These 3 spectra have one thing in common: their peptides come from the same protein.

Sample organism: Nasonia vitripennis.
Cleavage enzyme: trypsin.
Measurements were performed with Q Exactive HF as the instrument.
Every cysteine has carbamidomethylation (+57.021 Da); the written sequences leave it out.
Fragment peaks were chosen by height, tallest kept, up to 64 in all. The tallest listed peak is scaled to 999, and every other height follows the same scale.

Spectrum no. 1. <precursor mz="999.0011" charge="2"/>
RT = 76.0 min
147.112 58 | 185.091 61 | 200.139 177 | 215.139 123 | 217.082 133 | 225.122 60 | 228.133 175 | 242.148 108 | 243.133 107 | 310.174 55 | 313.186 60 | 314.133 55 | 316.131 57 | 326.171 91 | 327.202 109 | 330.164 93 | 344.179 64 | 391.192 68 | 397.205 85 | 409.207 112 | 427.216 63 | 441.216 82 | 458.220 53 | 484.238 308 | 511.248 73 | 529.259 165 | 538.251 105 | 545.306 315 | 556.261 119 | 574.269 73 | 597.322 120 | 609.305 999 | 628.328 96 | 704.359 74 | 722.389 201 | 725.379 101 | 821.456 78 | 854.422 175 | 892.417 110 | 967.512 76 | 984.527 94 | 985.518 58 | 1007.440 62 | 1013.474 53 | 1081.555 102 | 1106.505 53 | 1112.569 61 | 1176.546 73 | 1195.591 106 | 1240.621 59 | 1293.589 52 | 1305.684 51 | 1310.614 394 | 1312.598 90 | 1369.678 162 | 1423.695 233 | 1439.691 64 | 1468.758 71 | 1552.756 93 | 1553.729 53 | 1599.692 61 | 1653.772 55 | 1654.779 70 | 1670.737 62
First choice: SEIQAVEQQYVIPAM[Oxidation]FK (0.90)
Annotated peaks:
147.112 58 y1+ | 185.091 61 ? | 200.139 177 ? | 215.139 123 ? | 217.082 133 b2+ | 225.122 60 ? | 228.133 175 ? | 242.148 108 ? | 243.133 107 ? | 310.174 55 ? | 313.186 60 internal IQA | 314.133 55 ? | 316.131 57 internal PAM[Oxidation] | 326.171 91 ? | 327.202 109 ? | 330.164 93 b3+ | 344.179 64 ? | 391.192 68 ? | 397.205 85 ? | 409.207 112 ? | 427.216 63 ? | 441.216 82 y3+ | 458.220 53 b4+ | 484.238 308 ? | 511.248 73 b5-H2O+ | 529.259 165 b5+ | 538.251 105 ? | 545.306 315 y5-CH4SO+ | 556.261 119 ? | 574.269 73 ? | 597.322 120 ? | 609.305 999 y5+ | 628.328 96 b6+ | 704.359 74 ? | 722.389 201 y6+ | 725.379 101 ? | 821.456 78 y7+ | 854.422 175 ? | 892.417 110 ? | 967.512 76 ? | 984.527 94 y8+ | 985.518 58 ? | 1007.440 62 ? | 1013.474 53 ? | 1081.555 102 ? | 1106.505 53 ? | 1112.569 61 y9+ | 1176.546 73 b10+ | 1195.591 106 ? | 1240.621 59 ? | 1293.589 52 ? | 1305.684 51 y11-CH4SO+ | 1310.614 394 ? | 1312.598 90 ? | 1369.678 162 y11+ | 1423.695 233 ? | 1439.691 64 ? | 1468.758 71 y12+ | 1552.756 93 ? | 1553.729 53 ? | 1599.692 61 ? | 1653.772 55 ? | 1654.779 70 ? | 1670.737 62 ?
Probably co-isolated: ELTTEIDNNIEQISSYK (2+), giving b2+ 243.133, y2+ 310.174, b3+ 344.179, y3+ 397.205, y4+ 484.238, b5+ 574.269, y5+ 597.322, y6+ 725.379, y7+ 854.422, y8+ 967.512, y9+ 1081.555, y10+ 1195.591, y11+ 1310.614, y12+ 1423.695

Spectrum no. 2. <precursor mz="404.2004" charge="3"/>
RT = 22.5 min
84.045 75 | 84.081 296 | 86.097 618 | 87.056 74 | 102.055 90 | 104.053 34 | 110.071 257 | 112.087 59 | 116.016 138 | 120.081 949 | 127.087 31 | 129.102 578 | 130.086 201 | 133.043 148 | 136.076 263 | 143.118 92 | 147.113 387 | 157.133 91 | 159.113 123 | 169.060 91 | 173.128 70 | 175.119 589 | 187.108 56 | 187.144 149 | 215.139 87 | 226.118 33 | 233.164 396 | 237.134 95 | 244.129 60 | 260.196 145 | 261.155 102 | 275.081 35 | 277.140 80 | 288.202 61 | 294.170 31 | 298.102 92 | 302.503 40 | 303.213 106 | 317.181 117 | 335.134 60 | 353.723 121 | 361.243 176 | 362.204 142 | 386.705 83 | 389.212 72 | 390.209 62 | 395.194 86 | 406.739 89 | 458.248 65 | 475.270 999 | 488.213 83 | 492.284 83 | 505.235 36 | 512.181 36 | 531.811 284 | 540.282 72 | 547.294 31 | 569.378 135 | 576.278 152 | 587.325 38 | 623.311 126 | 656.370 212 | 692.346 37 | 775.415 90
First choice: KDFNACLTNK (0.99)
Annotated peaks:
84.045 75 ? | 84.081 296 Imm-K-NH3 | 86.097 618 Imm-L/I | 87.056 74 Imm-N | 102.055 90 ? | 104.053 34 ? | 110.071 257 ? | 112.087 59 ? | 116.016 138 ? | 120.081 949 Imm-F | 127.087 31 ? | 129.102 578 y1-H2O+ | 130.086 201 y1-NH3+ | 133.043 148 Imm-C(cam) | 136.076 263 ? | 143.118 92 ? | 147.113 387 y1+ | 157.133 91 ? | 159.113 123 ? | 169.060 91 ? | 173.128 70 ? | 175.119 589 ? | 187.108 56 ? | 187.144 149 ? | 215.139 87 ? | 226.118 33 b2-H2O+ | 233.164 396 ? | 237.134 95 ? | 244.129 60 b2+ | 260.196 145 ? | 261.155 102 y2+ | 275.081 35 ? | 277.140 80 ? | 288.202 61 ? | 294.170 31 ? | 298.102 92 ? | 302.503 40 ? | 303.213 106 ? | 317.181 117 ? | 335.134 60 ? | 353.723 121 ? | 361.243 176 ? | 362.204 142 y3+ | 386.705 83 ? | 389.212 72 ? | 390.209 62 ? | 395.194 86 ? | 406.739 89 ? | 458.248 65 ? | 475.270 999 ? | 488.213 83 b4-NH3+ | 492.284 83 ? | 505.235 36 b4+ | 512.181 36 ? | 531.811 284 ? | 540.282 72 ? | 547.294 31 ? | 569.378 135 ? | 576.278 152 b5+ | 587.325 38 ? | 623.311 126 ? | 656.370 212 ? | 692.346 37 ? | 775.415 90 ?

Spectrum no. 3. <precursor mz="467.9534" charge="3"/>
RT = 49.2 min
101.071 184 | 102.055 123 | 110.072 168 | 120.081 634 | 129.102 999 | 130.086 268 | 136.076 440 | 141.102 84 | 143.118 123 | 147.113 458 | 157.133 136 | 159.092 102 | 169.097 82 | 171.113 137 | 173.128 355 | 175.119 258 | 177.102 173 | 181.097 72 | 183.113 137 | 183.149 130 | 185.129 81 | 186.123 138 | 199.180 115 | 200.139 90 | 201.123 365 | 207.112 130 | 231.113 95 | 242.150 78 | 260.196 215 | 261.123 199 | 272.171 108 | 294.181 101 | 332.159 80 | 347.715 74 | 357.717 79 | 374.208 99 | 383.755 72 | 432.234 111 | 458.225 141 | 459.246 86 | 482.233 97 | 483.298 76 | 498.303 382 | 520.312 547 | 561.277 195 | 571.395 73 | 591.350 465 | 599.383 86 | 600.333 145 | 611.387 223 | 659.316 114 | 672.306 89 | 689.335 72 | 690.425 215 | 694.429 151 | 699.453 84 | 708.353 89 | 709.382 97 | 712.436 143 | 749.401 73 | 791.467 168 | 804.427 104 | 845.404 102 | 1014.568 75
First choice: KAVAAGLTVAPYIK (0.99)
Annotated peaks:
101.071 184 ? | 102.055 123 ? | 110.072 168 ? | 120.081 634 ? | 129.102 999 y1-H2O+ | 130.086 268 y1-NH3+ | 136.076 440 Imm-Y | 141.102 84 b3-H2O++ | 143.118 123 ? | 147.113 458 y1+ | 157.133 136 ? | 159.092 102 ? | 169.097 82 ? | 171.113 137 ? | 173.128 355 ? | 175.119 258 ? | 177.102 173 ? | 181.097 72 ? | 183.113 137 b2-NH3+ | 183.149 130 ? | 185.129 81 ? | 186.123 138 ? | 199.180 115 ? | 200.139 90 b2+ | 201.123 365 ? | 207.112 130 ? | 231.113 95 ? | 242.150 78 internal AVA | 260.196 215 y2+ | 261.123 199 ? | 272.171 108 ? | 294.181 101 ? | 332.159 80 internal APY | 347.715 74 b8-H2O++ | 357.717 79 ? | 374.208 99 internal PYI | 383.755 72 ? | 432.234 111 ? | 458.225 141 ? | 459.246 86 ? | 482.233 97 ? | 483.298 76 ? | 498.303 382 b6+ | 520.312 547 y4+ | 561.277 195 ? | 571.395 73 ? | 591.350 465 y5+ | 599.383 86 ? | 600.333 145 ? | 611.387 223 b7+ | 659.316 114 ? | 672.306 89 ? | 689.335 72 ? | 690.425 215 ? | 694.429 151 b8-H2O+ | 699.453 84 ? | 708.353 89 ? | 709.382 97 ? | 712.436 143 b8+ | 749.401 73 ? | 791.467 168 y7+ | 804.427 104 ? | 845.404 102 ? | 1014.568 75 ?

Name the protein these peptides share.
Cytoplasmic aconitate hydratase (A0A7M7TAC9).

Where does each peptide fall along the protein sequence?
KDFNACLTNK (390-399), KAVAAGLTVAPYIK (458-471), SEIQAVEQQYVIPAMFK (597-613).

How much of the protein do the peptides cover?
Sequence coverage is 5% (41 of 891 residues).